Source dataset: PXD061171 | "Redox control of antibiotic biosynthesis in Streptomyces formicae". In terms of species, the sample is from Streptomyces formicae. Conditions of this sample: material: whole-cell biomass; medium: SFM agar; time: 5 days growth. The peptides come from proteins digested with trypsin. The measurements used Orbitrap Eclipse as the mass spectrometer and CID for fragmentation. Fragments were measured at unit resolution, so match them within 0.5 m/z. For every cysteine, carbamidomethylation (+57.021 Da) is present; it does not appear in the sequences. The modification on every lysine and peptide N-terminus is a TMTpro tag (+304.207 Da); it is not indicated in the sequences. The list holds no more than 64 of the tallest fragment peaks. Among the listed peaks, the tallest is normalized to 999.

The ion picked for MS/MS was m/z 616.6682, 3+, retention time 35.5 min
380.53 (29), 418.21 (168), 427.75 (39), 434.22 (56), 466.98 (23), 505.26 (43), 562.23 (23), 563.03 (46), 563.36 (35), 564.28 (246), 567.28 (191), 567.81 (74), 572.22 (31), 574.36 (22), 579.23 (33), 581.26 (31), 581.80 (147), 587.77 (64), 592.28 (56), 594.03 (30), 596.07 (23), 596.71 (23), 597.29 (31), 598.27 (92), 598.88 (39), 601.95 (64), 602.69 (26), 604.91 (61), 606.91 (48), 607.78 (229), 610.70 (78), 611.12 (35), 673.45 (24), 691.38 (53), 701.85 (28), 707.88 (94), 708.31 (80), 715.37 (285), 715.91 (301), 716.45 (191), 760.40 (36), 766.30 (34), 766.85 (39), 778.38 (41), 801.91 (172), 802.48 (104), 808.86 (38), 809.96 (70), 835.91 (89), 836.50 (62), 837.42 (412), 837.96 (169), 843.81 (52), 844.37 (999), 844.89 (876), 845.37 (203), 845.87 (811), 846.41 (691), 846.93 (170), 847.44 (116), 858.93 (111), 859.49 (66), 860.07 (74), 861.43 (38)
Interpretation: EASVSAQRPAETAAR
ID confidence: 99%
Modified residues: only the fixed ones
Molecular formula: C70[13C]7H131N23[15N]2O27
Explained intensity: 24%
Organism: Streptomyces formicae
Neutral mass: 1846.983 Da
Residues whose order the peaks leave open: A6-R8, P9-E11, T12-A13
Annotated peaks:
418.21	y4
434.22	b1
505.26	b2
564.28	a3
567.28	b8++
592.28	b3
691.38	b4
707.88	y14++
715.37	y7
715.91	b11++
778.38	b5
801.91	b13++
837.42	b14++